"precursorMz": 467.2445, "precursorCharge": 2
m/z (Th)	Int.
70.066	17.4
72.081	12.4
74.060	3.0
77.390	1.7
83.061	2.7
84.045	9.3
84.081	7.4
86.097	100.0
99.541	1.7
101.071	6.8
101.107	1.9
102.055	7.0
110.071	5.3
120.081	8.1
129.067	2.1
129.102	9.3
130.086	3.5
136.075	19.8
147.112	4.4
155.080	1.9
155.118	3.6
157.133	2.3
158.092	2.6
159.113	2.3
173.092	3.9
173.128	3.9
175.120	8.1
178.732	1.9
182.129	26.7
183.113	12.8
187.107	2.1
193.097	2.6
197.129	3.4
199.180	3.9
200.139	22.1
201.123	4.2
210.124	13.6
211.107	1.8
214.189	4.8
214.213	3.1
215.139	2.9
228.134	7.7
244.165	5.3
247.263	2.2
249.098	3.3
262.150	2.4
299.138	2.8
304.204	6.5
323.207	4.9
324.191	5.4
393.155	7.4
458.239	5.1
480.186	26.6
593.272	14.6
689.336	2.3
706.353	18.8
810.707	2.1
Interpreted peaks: y_1+ +R = 175.120, y_3+ +GC(cm) = 393.155, y_4+ +S = 480.186, y_5+ +L = 593.272, y_6+ +L = 706.353, b_2+ +QV = 228.134, y_1-NH3+ = 158.092, b_2-H2O+ = 210.124, b_2-NH3+ = 211.107, b_3-H2O+ = 323.207, b_3-NH3+ = 324.191, a_1+ = 101.071, a_2+ = 200.139, precursor-H2O++ = 458.239, int LS-CO = 173.128, int LS-H2O = 183.113, int LS = 201.123, imm(V) = 72.081, imm(Q-NH3) = 84.045, imm(L/I) = 86.097
Best candidate: QVLLSGC(cm)R
Est. probability: 0.99
Modified residues: carboxymethylation on C7
Elemental formula: C38H68N12O13S
Precursor mass error: -0.5 ppm
Matched intensity: 61%
Cleavages seen: 5 of 7
Order not fixed by the main ion series: Q1-V2, G6-C7

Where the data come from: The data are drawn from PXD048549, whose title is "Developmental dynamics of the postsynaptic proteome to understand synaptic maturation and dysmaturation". Organisms in this study: Callithrix jacchus and Mus musculus. The sample: health: normal; time: adult; extract: postsynaptic density fraction. Enzyme: trypsin. Fragmentation: HCD; instrument: Q Exactive HF-X.